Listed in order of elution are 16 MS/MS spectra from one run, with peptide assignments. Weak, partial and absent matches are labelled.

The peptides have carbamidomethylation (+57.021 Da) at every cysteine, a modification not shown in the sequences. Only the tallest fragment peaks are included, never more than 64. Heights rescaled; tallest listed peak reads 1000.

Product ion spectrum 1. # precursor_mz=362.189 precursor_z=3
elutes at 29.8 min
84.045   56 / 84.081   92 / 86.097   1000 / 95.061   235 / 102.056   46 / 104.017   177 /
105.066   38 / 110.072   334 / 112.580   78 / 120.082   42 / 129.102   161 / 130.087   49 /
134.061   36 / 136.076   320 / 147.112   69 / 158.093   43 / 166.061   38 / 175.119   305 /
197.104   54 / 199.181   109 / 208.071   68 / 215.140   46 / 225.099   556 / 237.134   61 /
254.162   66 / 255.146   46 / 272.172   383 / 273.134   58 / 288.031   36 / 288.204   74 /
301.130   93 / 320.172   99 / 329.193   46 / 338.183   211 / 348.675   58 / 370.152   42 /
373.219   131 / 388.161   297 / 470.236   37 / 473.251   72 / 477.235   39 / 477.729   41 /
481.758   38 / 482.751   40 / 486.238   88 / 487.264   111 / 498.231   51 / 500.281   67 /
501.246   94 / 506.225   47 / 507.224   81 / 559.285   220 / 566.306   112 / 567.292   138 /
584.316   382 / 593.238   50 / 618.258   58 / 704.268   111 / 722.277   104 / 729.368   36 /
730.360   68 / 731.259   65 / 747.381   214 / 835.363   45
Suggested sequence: LSHYPNTPR, 0.99
Chemical formula: C48H73N15O14; Explained intensity: 68%; Backbone bonds with an ion: 7 of 8; Precursor neutral mass: 1083.545 Da
Interpreted peaks:
175.119: y1
272.172: y2
373.219: y3
487.264: y4
584.316: y5
747.381: y6
486.238: y8(2+)
338.183: b3
501.246: b4
158.093: y1-NH3
254.162: y2-H2O
255.146: y2-NH3
470.236: y4-NH3
566.306: y5-H2O
567.292: y5-NH3
729.368: y6-H2O
730.360: y6-NH3
477.235: y8-H2O(2+)
477.729: y8-NH3(2+)
320.172: b3-H2O
473.251: a4
197.104: internal SH-CO
225.099: internal SH
273.134: internal HY-CO
301.130: internal HY
370.152: internal SHY-H2O
388.161: internal SHY
86.097: immonium L/I
110.072: immonium H
136.076: immonium Y

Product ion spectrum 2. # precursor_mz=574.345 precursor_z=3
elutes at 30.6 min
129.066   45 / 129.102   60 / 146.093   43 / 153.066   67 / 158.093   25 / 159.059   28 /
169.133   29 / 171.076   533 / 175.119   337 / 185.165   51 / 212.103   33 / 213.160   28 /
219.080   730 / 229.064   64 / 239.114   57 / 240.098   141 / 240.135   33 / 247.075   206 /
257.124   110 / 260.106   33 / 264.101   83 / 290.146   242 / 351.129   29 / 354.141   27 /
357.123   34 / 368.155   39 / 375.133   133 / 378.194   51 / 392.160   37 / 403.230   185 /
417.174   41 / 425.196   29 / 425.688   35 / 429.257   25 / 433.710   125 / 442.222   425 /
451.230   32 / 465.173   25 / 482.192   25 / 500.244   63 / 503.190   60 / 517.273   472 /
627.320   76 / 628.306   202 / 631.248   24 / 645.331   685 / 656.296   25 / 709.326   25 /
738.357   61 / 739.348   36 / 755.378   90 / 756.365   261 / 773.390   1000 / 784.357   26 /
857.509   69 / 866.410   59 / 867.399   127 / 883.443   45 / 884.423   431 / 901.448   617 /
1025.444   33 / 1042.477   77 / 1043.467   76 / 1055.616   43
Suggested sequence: IVEKPVPTPVKEEKK, 0.60 or something else, 0.40
Precursor neutral mass: 1720.013 Da
Interpreted peaks:
857.509: y7
429.257: y7(2+)
1055.616: y9
213.160: b2
129.102: y1-H2O
185.165: a2
Likely also present: DMQQQNLDR, 2+, precursor 574.26. Ions: y1 175.119, b2 247.075, y2 290.146, b3 375.133, y3 403.230, b4 503.190, y4 517.273, b5 631.248, y5 645.331, y6 773.390, y7 901.448

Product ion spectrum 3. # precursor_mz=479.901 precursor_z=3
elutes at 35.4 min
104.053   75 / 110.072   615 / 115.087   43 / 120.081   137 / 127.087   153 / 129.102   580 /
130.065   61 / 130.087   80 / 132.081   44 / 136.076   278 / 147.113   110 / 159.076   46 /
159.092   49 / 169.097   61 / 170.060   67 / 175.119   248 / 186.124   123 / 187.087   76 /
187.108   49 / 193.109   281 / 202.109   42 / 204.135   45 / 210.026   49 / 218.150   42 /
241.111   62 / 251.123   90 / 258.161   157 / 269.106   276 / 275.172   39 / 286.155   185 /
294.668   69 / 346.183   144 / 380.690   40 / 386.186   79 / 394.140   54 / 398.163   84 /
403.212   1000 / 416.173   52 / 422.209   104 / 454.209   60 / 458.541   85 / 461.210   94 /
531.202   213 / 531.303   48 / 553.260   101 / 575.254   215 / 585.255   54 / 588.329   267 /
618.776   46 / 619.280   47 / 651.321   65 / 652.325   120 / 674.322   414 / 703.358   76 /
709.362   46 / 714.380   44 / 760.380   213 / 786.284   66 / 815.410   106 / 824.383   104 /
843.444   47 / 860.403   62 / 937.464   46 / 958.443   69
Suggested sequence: VDANTLDEASM[Oxidation]KK, 0.90
Chemical formula: C58H100N16O24S; Explained intensity: 13%; Backbone bonds with an ion: 4 of 12; Precursor neutral mass: 1436.681 Da
Interpreted peaks:
147.113: y1
709.362: y6
824.383: y7
937.464: y8
129.102: y1-H2O
130.087: y1-NH3
187.108: a2
104.053: immonium M
Likely also present: HMFDM[Oxidation]GDGKPMR, 3+, precursor 479.87. Ions: y1 175.119, b2 269.106, y3 403.212, b3 416.173, b4 531.202, y4 531.303, y5 588.329, y6 703.358, y7 760.380

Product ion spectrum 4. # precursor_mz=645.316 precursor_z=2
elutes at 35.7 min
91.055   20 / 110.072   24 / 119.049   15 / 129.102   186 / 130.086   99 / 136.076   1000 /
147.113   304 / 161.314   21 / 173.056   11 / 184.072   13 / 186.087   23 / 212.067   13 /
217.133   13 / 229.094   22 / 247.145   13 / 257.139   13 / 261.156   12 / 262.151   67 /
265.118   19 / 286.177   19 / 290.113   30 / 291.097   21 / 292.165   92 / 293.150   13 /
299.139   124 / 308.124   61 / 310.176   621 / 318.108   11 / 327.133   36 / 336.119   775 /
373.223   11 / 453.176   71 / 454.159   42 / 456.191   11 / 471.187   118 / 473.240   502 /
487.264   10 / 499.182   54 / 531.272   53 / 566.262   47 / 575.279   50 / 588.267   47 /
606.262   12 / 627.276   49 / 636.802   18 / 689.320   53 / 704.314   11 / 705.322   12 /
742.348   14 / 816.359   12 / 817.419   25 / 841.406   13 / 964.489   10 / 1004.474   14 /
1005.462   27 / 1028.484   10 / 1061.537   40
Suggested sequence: NNPFKNPTDSR, 0.90
Chemical formula: C54H84N18O19; Explained intensity: 7%; Backbone bonds with an ion: 6 of 10; Precursor neutral mass: 1288.617 Da
Interpreted peaks:
262.151: y2
575.279: y5
689.320: y6
817.419: y7
964.489: y8
1061.537: y9
531.272: y9(2+)
229.094: b2
1028.484: b9
212.067: b2-NH3
456.191: b4-NH3
636.802: p-NH3(2+)

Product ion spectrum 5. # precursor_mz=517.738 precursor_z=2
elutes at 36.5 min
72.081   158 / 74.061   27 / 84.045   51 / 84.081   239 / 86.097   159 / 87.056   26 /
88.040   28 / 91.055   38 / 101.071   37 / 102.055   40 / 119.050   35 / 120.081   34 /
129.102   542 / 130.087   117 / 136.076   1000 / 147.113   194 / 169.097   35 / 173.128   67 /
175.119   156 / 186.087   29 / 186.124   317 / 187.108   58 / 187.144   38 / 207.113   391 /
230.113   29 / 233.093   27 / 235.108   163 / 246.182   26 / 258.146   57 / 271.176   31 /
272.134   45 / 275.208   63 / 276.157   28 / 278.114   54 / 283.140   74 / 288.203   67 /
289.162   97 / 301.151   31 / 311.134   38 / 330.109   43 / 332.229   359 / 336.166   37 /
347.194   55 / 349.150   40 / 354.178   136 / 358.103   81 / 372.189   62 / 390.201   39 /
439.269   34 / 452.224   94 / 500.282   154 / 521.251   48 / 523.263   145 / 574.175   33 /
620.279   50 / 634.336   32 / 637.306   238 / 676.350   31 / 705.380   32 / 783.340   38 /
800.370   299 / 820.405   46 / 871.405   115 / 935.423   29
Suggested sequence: YAYNAYNR, 0.99
Chemical formula: C47H63N13O14; Explained intensity: 43%; Backbone bonds with an ion: 7 of 7; Precursor neutral mass: 1033.461 Da
Interpreted peaks:
175.119: y1
289.162: y2
452.224: y3
523.263: y4
637.306: y5
800.370: y6
871.405: y7
235.108: b2
272.134: y2-NH3
620.279: y5-NH3
783.340: y6-NH3
207.113: a2
186.087: internal NA
278.114: internal YN
349.150: internal AYN
87.056: immonium N
136.076: immonium Y

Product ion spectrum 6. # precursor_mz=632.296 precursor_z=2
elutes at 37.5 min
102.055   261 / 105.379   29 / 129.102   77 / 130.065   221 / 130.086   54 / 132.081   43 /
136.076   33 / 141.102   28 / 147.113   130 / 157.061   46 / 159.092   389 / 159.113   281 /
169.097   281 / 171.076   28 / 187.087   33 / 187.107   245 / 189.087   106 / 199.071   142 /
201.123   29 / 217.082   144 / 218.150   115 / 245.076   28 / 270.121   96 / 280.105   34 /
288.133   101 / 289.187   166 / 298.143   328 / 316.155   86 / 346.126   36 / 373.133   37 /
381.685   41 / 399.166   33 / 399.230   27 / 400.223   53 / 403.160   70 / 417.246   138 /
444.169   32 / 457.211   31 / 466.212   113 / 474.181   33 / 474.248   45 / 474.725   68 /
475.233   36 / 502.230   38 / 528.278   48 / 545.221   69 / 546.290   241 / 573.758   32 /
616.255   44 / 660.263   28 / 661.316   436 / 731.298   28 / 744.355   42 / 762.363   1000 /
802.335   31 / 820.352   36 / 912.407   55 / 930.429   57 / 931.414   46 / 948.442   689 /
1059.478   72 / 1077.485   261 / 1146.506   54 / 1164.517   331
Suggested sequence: VSEWTDEQAAK, 0.99
Chemical formula: C54H82N14O21; Explained intensity: 85%; Backbone bonds with an ion: 10 of 10; Precursor neutral mass: 1262.577 Da
Interpreted peaks:
147.113: y1
218.150: y2
289.187: y3
417.246: y4
546.290: y5
661.316: y6
762.363: y7
381.685: y7(2+)
948.442: y8
474.725: y8(2+)
1077.485: y9
1164.517: y10
187.107: b2
502.230: b4
129.102: y1-H2O
130.086: y1-NH3
201.123: y2-NH3
400.223: y4-NH3
528.278: y5-H2O
744.355: y7-H2O
930.429: y8-H2O
931.414: y8-NH3
466.212: y8-NH3(2+)
1059.478: y9-H2O
1146.506: y10-H2O
573.758: y10-H2O(2+)
169.097: b2-H2O
298.143: b3-H2O
159.113: a2
189.087: internal SE-CO
199.071: internal SE-H2O
217.082: internal SE
245.076: internal DE
288.133: internal WT
346.126: internal TDE
373.133: internal DEQ
403.160: internal SEW
474.181: internal TDEQ
102.055: immonium E
159.092: immonium W

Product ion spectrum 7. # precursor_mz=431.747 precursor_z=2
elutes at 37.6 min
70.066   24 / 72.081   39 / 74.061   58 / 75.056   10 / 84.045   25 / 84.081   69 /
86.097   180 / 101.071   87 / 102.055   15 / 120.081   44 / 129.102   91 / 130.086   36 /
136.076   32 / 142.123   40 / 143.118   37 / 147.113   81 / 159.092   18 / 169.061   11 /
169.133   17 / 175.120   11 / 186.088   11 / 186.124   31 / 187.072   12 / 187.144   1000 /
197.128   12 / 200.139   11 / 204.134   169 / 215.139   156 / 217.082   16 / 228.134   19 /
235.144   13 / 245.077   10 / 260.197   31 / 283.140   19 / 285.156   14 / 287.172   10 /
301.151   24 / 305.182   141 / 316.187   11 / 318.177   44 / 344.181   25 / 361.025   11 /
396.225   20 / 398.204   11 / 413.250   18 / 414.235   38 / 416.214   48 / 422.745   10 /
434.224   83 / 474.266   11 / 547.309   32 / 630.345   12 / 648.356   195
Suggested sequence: TITIETGK, 0.99
Chemical formula: C37H67N9O14; Explained intensity: 78%; Backbone bonds with an ion: 6 of 7; Precursor neutral mass: 861.479 Da
Interpreted peaks:
147.113: y1
204.134: y2
305.182: y3
434.224: y4
547.309: y5
648.356: y6
215.139: b2
316.187: b3
129.102: y1-H2O
130.086: y1-NH3
186.124: y2-H2O
287.172: y3-H2O
416.214: y4-H2O
630.345: y6-H2O
197.128: b2-H2O
74.061: a1
187.144: a2
422.745: p-H2O(2+)
344.181: internal TIE
84.045: immonium E-H2O
84.081: immonium K-NH3
86.097: immonium L/I
102.055: immonium E

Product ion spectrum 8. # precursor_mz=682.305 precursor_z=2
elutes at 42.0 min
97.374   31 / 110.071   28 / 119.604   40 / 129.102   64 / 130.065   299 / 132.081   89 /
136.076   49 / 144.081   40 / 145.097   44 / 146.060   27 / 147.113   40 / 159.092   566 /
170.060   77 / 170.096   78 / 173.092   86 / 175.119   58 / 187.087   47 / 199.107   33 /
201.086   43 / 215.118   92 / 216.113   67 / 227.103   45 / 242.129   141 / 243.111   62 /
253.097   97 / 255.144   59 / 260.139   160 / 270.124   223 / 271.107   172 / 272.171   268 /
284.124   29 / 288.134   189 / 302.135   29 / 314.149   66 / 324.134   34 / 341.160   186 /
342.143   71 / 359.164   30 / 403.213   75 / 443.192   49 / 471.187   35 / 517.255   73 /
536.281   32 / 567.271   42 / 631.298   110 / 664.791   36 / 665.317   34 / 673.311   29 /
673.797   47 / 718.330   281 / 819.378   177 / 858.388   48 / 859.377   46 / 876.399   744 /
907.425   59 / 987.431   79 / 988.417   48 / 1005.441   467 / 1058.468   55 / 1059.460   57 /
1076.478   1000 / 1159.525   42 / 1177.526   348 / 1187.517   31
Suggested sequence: WTAEGTSNNMPR, 0.99
Chemical formula: C56H86N18O20S; Explained intensity: 72%; Backbone bonds with an ion: 11 of 11; Precursor neutral mass: 1362.595 Da
Interpreted peaks:
175.119: y1
272.171: y2
403.213: y3
517.255: y4
631.298: y5
718.330: y6
819.378: y7
876.399: y8
1005.441: y9
1076.478: y10
1177.526: y11
288.134: b2
255.144: y2-NH3
858.388: y8-H2O
859.377: y8-NH3
987.431: y9-H2O
988.417: y9-NH3
1058.468: y10-H2O
1059.460: y10-NH3
1159.525: y11-H2O
270.124: b2-H2O
341.160: b3-H2O
260.139: a2
673.797: p-NH3(2+)
145.097: internal TA-CO
173.092: internal TA
201.086: internal AE
284.124: internal TAE-H2O
302.135: internal TAE
159.092: immonium W

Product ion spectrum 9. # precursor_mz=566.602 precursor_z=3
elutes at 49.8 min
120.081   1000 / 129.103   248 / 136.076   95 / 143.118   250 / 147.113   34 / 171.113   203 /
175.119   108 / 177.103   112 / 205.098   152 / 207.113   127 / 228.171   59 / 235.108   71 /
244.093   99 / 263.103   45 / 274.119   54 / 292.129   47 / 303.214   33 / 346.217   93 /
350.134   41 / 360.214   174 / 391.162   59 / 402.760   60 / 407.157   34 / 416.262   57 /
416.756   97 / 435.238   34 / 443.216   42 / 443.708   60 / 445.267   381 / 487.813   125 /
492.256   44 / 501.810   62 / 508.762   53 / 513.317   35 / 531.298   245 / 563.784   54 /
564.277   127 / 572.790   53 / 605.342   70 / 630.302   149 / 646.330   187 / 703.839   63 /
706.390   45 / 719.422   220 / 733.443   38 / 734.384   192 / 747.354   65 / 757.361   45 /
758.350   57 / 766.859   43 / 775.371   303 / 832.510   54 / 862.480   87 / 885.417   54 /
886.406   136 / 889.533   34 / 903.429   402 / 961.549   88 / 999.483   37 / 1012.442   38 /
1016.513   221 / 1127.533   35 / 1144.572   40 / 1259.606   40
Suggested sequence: FGSFDQLQEDNNKR, 0.99
Chemical formula: C72H108N22O26; Explained intensity: 60%; Backbone bonds with an ion: 11 of 13; Precursor neutral mass: 1696.784 Da
Interpreted peaks:
175.119: y1
303.214: y2
531.298: y4
646.330: y5
775.371: y6
903.429: y7
1016.513: y8
508.762: y8(2+)
1144.572: y9
572.790: y9(2+)
1259.606: y10
630.302: y10(2+)
703.839: y11(2+)
747.354: y12(2+)
205.098: b2
292.129: b3
757.361: y6-H2O
758.350: y6-NH3
885.417: y7-H2O
886.406: y7-NH3
443.216: y7-H2O(2+)
443.708: y7-NH3(2+)
999.483: y8-NH3
563.784: y9-H2O(2+)
564.277: y9-NH3(2+)
766.859: y13-H2O(2+)
274.119: b3-H2O
177.103: a2
207.113: internal SF-CO
235.108: internal SF
244.093: internal DQ
263.103: internal FD
350.134: internal SFD
391.162: internal FDQ
407.157: internal GSFD
120.081: immonium F

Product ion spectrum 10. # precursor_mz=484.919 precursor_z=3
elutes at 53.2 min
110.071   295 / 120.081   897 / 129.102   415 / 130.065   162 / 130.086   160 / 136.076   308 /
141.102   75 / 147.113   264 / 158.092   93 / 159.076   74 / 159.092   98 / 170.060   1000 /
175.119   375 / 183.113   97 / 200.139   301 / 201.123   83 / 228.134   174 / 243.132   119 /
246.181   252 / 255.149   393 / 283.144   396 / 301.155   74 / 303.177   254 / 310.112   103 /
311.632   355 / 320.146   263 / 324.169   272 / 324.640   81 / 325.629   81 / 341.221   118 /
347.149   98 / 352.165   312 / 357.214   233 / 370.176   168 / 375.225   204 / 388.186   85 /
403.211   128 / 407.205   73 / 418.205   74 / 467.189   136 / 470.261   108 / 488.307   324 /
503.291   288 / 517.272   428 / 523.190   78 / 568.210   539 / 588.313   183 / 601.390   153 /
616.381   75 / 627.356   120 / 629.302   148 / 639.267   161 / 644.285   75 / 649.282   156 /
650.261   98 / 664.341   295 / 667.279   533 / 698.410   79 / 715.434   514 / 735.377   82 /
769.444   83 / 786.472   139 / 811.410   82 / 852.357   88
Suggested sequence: GDHSGNVANLIEVK, 0.99
Chemical formula: C61H101N19O22; Explained intensity: 33%; Backbone bonds with an ion: 9 of 13; Precursor neutral mass: 1451.735 Da
Interpreted peaks:
147.113: y1
246.181: y2
375.225: y3
488.307: y4
601.390: y5
715.434: y6
786.472: y7
310.112: b3
568.210: b6
667.279: b7
852.357: b9
129.102: y1-H2O
130.086: y1-NH3
357.214: y3-H2O
698.410: y6-NH3
769.444: y7-NH3
325.629: b7-NH3(2+)
470.261: internal NLIE
110.071: immonium H

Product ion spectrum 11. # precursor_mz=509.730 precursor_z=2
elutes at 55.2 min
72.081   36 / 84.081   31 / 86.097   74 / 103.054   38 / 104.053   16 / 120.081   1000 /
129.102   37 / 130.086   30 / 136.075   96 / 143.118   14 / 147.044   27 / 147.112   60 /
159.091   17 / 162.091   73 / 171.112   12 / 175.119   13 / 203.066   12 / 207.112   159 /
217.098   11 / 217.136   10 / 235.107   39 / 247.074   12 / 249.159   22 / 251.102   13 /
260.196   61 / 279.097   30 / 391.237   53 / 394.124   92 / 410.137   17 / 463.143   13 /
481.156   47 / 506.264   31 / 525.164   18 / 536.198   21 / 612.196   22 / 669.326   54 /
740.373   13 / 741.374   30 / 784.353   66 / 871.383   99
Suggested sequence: FSDYDMLK, 0.99
Chemical formula: C46H67N9O15S; Explained intensity: 86%; Backbone bonds with an ion: 7 of 7; Precursor neutral mass: 1017.445 Da
Interpreted peaks:
147.112: y1
260.196: y2
391.237: y3
506.264: y4
669.326: y5
784.353: y6
871.383: y7
235.107: b2
129.102: y1-H2O
130.086: y1-NH3
217.098: b2-H2O
207.112: a2
203.066: internal SD
247.074: internal DM
251.102: internal DY-CO
279.097: internal DY
394.124: internal DYD
410.137: internal YDM
481.156: internal SDYD
525.164: internal DYDM
84.081: immonium K-NH3
86.097: immonium L/I
104.053: immonium M
120.081: immonium F
136.075: immonium Y

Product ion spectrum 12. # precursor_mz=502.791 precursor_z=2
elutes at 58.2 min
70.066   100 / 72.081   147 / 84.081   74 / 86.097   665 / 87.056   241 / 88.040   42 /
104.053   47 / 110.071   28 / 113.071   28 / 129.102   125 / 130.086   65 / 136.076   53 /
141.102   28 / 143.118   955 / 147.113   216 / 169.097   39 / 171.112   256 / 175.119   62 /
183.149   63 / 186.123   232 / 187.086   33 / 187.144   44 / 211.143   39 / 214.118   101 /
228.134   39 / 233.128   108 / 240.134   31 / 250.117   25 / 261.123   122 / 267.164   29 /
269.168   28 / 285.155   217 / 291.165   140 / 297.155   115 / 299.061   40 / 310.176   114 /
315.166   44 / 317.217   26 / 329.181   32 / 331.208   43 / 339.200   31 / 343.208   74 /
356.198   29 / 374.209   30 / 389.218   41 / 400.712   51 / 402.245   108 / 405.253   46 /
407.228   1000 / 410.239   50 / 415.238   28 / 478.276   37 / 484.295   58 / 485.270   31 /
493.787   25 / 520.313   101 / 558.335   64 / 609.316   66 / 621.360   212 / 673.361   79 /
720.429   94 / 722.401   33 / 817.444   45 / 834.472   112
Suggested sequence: GLNVTIPYK, 0.99
Chemical formula: C47H77N11O13; Explained intensity: 79%; Backbone bonds with an ion: 7 of 8; Precursor neutral mass: 1003.567 Da
Interpreted peaks:
147.113: y1
310.176: y2
407.228: y3
520.313: y4
621.360: y5
720.429: y6
834.472: y7
171.112: b2
285.155: b3
485.270: b5
129.102: y1-H2O
130.086: y1-NH3
389.218: y3-H2O
817.444: y7-NH3
143.118: a2
493.787: p-H2O(2+)
183.149: internal IP-CO
186.123: internal NV-CO
211.143: internal IP
214.118: internal NV
228.134: internal LN
233.128: internal PY-CO
261.123: internal PY
297.155: internal NVT-H2O
315.166: internal NVT
374.209: internal IPY
70.066: immonium P
72.081: immonium V
84.081: immonium K-NH3
86.097: immonium L/I
87.056: immonium N
136.076: immonium Y
Likely also present: VIHQMIIDGVAGVR, 3+, precursor 503.28. Ions: y1 175.119, y3 331.208, y4 402.245, b4 478.276, y6 558.335, b5 609.316, y7 673.361, b6 722.401

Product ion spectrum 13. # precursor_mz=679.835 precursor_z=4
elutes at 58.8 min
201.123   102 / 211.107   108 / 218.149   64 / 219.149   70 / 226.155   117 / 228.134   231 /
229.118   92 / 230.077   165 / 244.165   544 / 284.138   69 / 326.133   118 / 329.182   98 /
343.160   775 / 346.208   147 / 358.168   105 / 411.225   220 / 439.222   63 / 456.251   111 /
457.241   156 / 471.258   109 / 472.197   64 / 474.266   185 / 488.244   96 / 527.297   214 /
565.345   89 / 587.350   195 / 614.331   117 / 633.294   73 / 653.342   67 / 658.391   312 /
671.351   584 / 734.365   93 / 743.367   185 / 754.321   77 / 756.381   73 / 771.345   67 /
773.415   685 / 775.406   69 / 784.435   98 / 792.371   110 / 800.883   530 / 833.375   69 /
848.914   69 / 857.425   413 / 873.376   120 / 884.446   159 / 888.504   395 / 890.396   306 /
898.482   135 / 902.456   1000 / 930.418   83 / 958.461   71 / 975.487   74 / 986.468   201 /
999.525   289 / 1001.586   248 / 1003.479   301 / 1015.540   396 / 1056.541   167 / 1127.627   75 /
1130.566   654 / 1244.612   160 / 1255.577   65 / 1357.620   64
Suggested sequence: FKDVNNDGIIDENDKTNIGSPWPK, 0.99
Chemical formula: C119H182N32O41; Explained intensity: 38%; Backbone bonds with an ion: 13 of 23; Precursor neutral mass: 2715.311 Da
Interpreted peaks:
244.165: y2
527.297: y4
614.331: y5
671.351: y6
784.435: y7
898.482: y8
999.525: y9
1127.627: y10
743.367: y13(2+)
800.883: y14(2+)
857.425: y15(2+)
833.375: b7
890.396: b8
1003.479: b9
226.155: y2-H2O
653.342: y6-H2O
734.365: y13-H2O(2+)
792.371: y14-NH3(2+)
848.914: y15-NH3(2+)
873.376: b8-NH3
986.468: b9-NH3
975.487: a9
329.182: internal TNI
457.241: internal KDVN
Likely also present: LNDLEDALQQAK, 2+, precursor 679.35. Ions: y2 218.149, b2 228.134, b3 343.160, y3 346.208, y4 474.266, y5 587.350, y6 658.391, y7 773.415, y8 902.456, y9 1015.540, y10 1130.566, y11 1244.612

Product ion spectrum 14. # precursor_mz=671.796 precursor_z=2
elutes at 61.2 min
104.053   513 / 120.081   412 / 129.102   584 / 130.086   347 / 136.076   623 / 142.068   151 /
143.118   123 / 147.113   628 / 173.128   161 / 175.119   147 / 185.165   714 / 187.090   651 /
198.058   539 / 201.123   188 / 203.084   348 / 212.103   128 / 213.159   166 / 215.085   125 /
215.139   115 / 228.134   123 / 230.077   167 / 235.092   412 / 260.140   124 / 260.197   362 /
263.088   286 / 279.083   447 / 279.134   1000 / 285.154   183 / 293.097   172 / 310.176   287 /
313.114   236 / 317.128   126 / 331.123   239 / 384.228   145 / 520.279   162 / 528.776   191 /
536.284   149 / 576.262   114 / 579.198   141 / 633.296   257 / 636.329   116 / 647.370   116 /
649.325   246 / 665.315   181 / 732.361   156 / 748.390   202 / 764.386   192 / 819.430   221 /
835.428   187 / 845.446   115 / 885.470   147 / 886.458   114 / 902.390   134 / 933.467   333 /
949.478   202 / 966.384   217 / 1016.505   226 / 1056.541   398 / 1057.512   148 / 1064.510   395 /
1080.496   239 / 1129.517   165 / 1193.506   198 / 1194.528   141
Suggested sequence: MM[Oxidation]MNAVEMELK, 0.50 or M[Oxidation]MMNAVEMELK, 0.45
Precursor neutral mass: 1341.577 Da
Interpreted peaks (best match):
147.113: y1
260.197: y2
520.279: y4
649.325: y5
748.390: y6
819.430: y7
933.467: y8
1064.510: y9
279.083: b2
129.102: y1-H2O
130.086: y1-NH3
1194.528: y10-NH3
215.085: b2-CH4SO
285.154: internal NAV
317.128: internal MNA
104.053: immonium M

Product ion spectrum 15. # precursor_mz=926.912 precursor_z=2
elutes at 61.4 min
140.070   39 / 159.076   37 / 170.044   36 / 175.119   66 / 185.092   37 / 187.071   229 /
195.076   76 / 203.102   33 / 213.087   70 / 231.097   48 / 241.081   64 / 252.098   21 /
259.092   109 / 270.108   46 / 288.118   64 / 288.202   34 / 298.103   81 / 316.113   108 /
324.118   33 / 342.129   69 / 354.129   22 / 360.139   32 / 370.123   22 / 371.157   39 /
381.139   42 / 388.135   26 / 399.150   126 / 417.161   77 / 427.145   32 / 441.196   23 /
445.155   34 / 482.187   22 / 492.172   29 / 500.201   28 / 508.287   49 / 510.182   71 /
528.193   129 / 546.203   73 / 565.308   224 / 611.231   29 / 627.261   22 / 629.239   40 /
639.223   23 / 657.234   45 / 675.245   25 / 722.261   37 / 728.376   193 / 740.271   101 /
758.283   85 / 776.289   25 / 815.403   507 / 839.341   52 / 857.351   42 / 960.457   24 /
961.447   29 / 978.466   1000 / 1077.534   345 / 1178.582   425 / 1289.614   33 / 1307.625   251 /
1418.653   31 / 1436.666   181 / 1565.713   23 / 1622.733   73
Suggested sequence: ETGEEETVYSYGGYLR, 0.99
Chemical formula: C81H117N19O31; Explained intensity: 86%; Backbone bonds with an ion: 13 of 15; Precursor neutral mass: 1851.809 Da
Interpreted peaks:
175.119: y1
288.202: y2
508.287: y4
565.308: y5
728.376: y6
815.403: y7
978.466: y8
1077.534: y9
1178.582: y10
1307.625: y11
1436.666: y12
1565.713: y13
1622.733: y14
231.097: b2
288.118: b3
417.161: b4
546.203: b5
675.245: b6
776.289: b7
960.457: y8-H2O
961.447: y8-NH3
1289.614: y11-H2O
1418.653: y12-H2O
213.087: b2-H2O
270.108: b3-H2O
399.150: b4-H2O
528.193: b5-H2O
657.234: b6-H2O
758.283: b7-H2O
857.351: b8-H2O
203.102: a2
159.076: internal TG
187.071: internal GE
241.081: internal EE-H2O
259.092: internal EE
298.103: internal GEE-H2O
316.113: internal GEE
342.129: internal EET-H2O
360.139: internal EET
370.123: internal EEE-H2O
388.135: internal EEE
445.155: internal GEEE

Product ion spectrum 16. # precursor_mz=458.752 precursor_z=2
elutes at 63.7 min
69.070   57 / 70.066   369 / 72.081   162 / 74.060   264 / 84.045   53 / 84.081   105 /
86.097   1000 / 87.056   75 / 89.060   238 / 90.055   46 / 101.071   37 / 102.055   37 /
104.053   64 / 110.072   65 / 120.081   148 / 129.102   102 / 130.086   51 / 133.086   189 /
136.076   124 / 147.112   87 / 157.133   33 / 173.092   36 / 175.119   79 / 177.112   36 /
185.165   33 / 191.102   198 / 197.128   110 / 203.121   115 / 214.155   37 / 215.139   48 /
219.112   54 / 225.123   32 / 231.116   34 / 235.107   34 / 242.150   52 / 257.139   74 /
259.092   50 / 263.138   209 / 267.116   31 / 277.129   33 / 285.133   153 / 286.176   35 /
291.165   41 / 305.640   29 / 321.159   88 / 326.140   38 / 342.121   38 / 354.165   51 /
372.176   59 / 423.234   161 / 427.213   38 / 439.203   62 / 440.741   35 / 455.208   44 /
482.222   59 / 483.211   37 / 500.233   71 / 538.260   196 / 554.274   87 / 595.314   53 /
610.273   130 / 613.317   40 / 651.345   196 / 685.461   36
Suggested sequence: QIEELLTA, 0.99
Chemical formula: C40H69N9O15; Explained intensity: 34%; Backbone bonds with an ion: 5 of 7; Precursor neutral mass: 915.489 Da
Interpreted peaks:
90.055: y1
191.102: y2
242.150: b2
500.233: b4
613.317: b5
173.092: y2-H2O
286.176: y3-H2O
225.123: b2-NH3
354.165: b3-NH3
482.222: b4-H2O
483.211: b4-NH3
101.071: a1
214.155: a2
372.176: internal IEE
74.060: immonium T
84.045: immonium E-H2O
86.097: immonium L/I
102.055: immonium E

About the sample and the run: Sample source (organism): Segatella baroniae B14. Protein extraction, SDS-PAGE, in-gel tryptic digest, STAGE tips; nano-LC (C18, 110 min gradient) on Q Exactive HF-X, label-free quantification with MaxQuant. Experimental condition: strain: B14; material: cells; medium: M2-B. Protease for the digest: trypsin. The peptide ions were fragmented by HCD.